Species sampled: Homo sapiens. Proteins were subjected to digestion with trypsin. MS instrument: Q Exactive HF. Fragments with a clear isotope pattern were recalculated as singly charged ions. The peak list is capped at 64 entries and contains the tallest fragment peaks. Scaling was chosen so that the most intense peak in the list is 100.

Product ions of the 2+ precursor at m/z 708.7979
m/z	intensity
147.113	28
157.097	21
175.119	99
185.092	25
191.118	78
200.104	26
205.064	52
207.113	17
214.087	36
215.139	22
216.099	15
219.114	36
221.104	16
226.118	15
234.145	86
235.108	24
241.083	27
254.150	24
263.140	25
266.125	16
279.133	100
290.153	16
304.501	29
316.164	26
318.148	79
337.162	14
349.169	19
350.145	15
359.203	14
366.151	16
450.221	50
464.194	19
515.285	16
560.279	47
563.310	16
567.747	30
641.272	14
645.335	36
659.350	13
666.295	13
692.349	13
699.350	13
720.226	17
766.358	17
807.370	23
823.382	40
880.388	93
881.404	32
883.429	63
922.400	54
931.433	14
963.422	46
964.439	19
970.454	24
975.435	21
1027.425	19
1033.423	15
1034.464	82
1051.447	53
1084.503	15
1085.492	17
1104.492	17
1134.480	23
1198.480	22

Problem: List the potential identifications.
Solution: AFM[Oxidation]EDDELTDSK - very strong, 99%

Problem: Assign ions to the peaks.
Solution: y1 = 147.113, y2 = 234.145, y3 = 349.169, y4 = 450.221, y5 = 563.310, y6 = 692.349, y7 = 807.370, y8 = 922.400, y9 = 1051.447, y10 = 1198.480, b2 = 219.114, b3 = 366.151, y9-H2O = 1033.423, y10-CH4SO = 1134.480, a2 = 191.118

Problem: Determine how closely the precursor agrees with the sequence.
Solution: We calculate m/z 708.7954, so the error is +3.5 ppm.

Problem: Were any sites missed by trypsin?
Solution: No missed sites.